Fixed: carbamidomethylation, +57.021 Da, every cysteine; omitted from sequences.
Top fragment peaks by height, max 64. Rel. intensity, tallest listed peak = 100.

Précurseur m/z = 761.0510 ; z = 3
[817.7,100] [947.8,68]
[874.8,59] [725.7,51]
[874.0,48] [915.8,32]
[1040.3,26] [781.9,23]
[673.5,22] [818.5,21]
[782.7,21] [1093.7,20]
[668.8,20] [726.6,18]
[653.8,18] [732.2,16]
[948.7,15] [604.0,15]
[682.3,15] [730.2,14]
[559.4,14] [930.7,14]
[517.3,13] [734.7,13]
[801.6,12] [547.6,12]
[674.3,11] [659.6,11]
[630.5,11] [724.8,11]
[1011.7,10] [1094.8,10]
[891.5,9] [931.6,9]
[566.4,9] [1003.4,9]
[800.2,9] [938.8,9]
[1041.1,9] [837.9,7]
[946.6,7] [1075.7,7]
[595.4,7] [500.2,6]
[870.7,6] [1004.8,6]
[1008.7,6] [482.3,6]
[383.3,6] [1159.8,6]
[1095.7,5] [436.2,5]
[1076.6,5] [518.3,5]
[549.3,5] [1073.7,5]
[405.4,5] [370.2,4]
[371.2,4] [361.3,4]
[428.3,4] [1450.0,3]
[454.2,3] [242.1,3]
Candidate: SN[Deamidated]GQM[Oxidation]LAINEIYEKNPTTIK - 0.90; else SNGQ[Deamidated]M[Oxidation]LAINEIYEKNPTTIK - 0.05
These differ only in where the modification sits.
PTMs: deamidation on N2 and oxidation on M5; Elemental formula: C98H161N25O35S; Calculated mass: 2280.1308 Da; Share of listed intensity explained: 58%; Neutral mass: 2280.131 Da; Order not shown by the fragments: S1-N2, G3-Q4, P16-T17, T18-K20
Interpreted peaks, assuming the first: 242.1 b3-18; 361.3 y3; 370.2 b4-18; 517.3 b5-18; 547.6 y9(2+); 559.4 y5; 604.0 y10(2+); 659.6 y11-18(2+); 668.8 y11(2+) or y17-18(3+); 673.5 y6; 674.3 y6 13C; 725.7 y12(2+); 732.2 y19(3+) or b13-18(2+); 781.9 y13(2+); 801.6 y7; 817.7 y14(2+); 874.0 y15(2+); 930.7 y8; 931.6 y8 13C; 938.8 y16-18(2+); 946.6 b9; 947.8 y16(2+); 1011.7 y17(2+) or b18(2+); 1040.3 y18(2+); 1093.7 y9; 1094.8 y9 13C; 1450.0 y12

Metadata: Organism of origin: Arabidopsis thaliana. The sample was digested using trypsin. Measured on LTQ Orbitrap Velos. Expect fragment mass errors of up to 0.5 m/z.